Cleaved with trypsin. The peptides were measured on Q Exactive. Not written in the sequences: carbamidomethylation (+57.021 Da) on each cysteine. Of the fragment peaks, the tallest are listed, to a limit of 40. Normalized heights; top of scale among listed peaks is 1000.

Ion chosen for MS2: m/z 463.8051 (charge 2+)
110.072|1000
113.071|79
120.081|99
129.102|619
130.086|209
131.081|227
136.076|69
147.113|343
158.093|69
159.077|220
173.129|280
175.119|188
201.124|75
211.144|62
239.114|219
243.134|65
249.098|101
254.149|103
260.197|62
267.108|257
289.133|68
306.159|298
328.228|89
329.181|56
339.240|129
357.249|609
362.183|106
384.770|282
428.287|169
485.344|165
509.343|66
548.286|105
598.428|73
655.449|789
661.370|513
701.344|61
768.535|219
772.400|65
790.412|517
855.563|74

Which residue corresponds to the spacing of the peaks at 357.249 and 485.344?
The interval measures 128.095 and matches lysine (K), residue mass 128.095.

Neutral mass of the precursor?
Result 925.596 Da; calc: (m/z − 1.00728) × 2.

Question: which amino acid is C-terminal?
Lysine, symbol K.

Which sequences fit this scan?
{"ASLGLKPLK": 0.99}

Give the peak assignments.
129.102 is y1-H2O; 130.086 is y1-NH3; 131.081 is a2; 147.113 is y1; 159.077 is b2; 173.129 is internal SL-CO; 201.124 is internal SL; 211.144 is internal PL; 254.149 is b3-H2O; 260.197 is y2; 328.228 is y6^2+; 329.181 is b4; 339.240 is y3-H2O; 357.249 is y3; 384.770 is y7^2+; 428.287 is y8^2+; 485.344 is y4; 598.428 is y5; 655.449 is y6; 768.535 is y7; 855.563 is y8

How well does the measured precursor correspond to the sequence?
The m/z calculates to 463.8053, so the error is -0.4 ppm.

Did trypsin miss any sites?
No, none.

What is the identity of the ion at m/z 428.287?
The peak at m/z 428.287 is assigned to y8^2+, which represents the last 8 residues (SLGLKPLK), charge 2+.

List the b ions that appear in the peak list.
b2 and b4.